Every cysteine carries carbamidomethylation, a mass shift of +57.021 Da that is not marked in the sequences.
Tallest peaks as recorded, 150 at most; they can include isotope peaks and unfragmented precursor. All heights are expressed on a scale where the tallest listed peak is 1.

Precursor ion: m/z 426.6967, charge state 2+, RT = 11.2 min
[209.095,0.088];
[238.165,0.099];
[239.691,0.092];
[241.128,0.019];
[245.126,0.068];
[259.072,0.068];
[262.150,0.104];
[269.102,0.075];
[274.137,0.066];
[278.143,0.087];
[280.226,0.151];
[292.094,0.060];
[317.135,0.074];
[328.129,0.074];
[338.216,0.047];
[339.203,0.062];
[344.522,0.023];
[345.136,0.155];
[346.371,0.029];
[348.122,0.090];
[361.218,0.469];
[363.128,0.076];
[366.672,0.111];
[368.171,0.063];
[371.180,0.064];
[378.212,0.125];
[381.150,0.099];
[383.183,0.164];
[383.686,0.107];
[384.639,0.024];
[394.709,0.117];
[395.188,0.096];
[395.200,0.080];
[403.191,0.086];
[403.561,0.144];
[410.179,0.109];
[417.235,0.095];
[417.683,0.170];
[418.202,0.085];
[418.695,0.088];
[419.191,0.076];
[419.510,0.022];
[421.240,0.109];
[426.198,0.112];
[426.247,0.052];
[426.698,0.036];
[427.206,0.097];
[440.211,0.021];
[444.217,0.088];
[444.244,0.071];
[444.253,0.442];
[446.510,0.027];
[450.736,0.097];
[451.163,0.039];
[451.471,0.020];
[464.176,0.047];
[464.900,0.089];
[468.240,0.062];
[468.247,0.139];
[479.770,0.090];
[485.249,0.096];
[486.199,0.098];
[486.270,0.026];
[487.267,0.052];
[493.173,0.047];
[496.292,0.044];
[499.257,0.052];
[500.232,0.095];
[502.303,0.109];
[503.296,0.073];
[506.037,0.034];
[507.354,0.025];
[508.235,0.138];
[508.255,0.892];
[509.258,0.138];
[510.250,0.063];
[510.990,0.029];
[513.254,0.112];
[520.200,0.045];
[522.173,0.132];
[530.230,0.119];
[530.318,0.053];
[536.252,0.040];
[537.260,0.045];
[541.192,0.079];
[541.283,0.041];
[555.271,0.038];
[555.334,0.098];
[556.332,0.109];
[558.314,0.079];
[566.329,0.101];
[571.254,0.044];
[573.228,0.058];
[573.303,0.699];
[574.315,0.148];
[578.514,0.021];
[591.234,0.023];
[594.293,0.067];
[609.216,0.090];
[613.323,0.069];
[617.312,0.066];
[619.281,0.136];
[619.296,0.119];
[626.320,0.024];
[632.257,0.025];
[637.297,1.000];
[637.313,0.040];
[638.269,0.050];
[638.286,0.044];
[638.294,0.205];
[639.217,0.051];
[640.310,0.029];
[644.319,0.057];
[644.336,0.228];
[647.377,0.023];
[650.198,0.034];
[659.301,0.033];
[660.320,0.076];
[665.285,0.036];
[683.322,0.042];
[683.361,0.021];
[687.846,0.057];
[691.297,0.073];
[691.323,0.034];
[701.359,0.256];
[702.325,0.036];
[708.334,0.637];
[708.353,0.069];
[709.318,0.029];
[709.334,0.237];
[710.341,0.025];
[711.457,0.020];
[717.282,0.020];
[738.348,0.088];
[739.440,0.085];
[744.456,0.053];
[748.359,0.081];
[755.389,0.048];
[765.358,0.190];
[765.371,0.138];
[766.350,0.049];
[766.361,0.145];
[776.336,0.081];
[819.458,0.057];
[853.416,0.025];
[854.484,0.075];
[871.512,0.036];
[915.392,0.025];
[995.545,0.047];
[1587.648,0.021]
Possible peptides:
1) SGAEM(ox)VSR, 99%
Molecular formula: C32H57N11O14S; Calculated monoisotopic mass: 851.3807 Da; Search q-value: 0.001; Organism: Candidatus Lokiarchaeum; Order not shown by the fragments: S7-R8
Interpreted peaks: 262.15 y2, 361.22 y3, 508.26 y4, 637.30 y5, 708.33 y6, 765.36 y7, 383.18 y7++, 345.14 b4, 245.13 y2-NH3, 573.30 y5-CH4SO, 619.28 y5-H2O, 644.34 y6-CH4SO, 701.36 y7-CH4SO, 573.23 b6-H2O, 426.70 p++, 348.12 int(AEM(ox)), 383.69 y7++ isotope, 509.26 y4 isotope, 709.33 y6 isotope, 710.34 y6 2nd isotope, 766.36 y7 isotope

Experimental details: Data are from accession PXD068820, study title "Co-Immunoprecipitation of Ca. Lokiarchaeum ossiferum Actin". Species of origin: Candidatus Lokiarchaeum ossiferum. Experimental condition: material: formaldehyde-crosslinked cell lysate; treatment: IgG beads (control); extract: immunoprecipitation, on-bead digest. Peptides were generated by digestion with trypsin. Run on timsTOF HT.